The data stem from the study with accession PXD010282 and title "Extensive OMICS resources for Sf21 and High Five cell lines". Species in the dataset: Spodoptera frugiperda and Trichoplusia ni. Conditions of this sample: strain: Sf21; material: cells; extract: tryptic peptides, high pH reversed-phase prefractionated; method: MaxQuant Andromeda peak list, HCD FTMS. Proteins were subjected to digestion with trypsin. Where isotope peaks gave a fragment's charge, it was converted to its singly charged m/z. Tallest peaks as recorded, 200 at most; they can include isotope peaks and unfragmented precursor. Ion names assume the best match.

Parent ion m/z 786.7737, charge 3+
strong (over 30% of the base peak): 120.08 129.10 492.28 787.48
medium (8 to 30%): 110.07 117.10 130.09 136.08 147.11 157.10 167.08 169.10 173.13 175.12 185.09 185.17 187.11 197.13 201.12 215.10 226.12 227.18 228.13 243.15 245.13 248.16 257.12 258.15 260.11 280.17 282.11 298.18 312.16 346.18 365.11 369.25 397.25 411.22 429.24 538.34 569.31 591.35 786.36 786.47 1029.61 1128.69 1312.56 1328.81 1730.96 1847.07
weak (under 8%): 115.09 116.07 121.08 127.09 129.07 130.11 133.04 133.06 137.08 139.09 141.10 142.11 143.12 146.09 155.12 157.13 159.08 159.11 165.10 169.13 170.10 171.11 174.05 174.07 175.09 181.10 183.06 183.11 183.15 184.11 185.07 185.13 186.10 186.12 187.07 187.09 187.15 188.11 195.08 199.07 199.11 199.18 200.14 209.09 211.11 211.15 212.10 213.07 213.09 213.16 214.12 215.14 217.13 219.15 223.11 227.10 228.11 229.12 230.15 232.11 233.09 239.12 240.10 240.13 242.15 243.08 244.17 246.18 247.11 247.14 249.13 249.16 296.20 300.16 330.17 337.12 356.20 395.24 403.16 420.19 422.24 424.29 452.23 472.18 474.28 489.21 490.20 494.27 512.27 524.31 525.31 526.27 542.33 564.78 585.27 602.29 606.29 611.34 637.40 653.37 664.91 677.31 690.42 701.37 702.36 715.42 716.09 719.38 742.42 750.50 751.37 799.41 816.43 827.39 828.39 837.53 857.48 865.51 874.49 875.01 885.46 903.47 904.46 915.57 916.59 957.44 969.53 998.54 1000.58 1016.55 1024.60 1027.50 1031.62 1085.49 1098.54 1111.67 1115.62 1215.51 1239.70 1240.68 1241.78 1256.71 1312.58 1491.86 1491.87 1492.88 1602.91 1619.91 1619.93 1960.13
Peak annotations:
- 116.07: y2-NH3(2+)
- 120.08: imm F
- 121.08: imm F 13C
- 129.10: y1-H2O
- 130.09: y1-NH3
- 130.11: y1-H2O 13C
- 136.08: imm Y
- 137.08: imm Y 13C
- 147.11: y1
- 187.11: a2
- 188.11: a2 13C
- 215.10: b2
- 230.15: y2-H2O
- 248.16: y2
- 249.16: y2 13C
- 280.17: internal PSL-H2O
- 296.20: internal PVV
- 298.18: internal PSL
- 312.16: b3
- 346.18: internal PFT
- 356.20: internal VQQ
- 397.25: internal PSLV
- 420.19: internal QQY
- 424.29: internal KPVV
- 492.28: y4
- 512.27: b5
- 525.31: internal PSLVQ
- 591.35: y5
- 611.34: b6
- 653.37: internal PSLVQQ
- 664.91: y12(2+)
- 690.42: y6
- 874.49: y15(2+)
- 915.57: y8
- 1029.61: y9
- 1128.69: y10
- 1328.81: y12
- 1491.86: y13
- 1602.91: y14-NH3
- 1619.93: y14
- 1730.96: y15-NH3
- 1847.07: y16
- 1960.13: y17
Best hit: VDPSLVQQYSIVNKPVVPFTK
Match confidence: secure, 99%
Next best: none in contention
Elemental formula: C110H176N26O31
Mass error: -0.1 ppm
Bonds covered: 16 of 20
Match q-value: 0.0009
Neutral mass: 2357.299 Da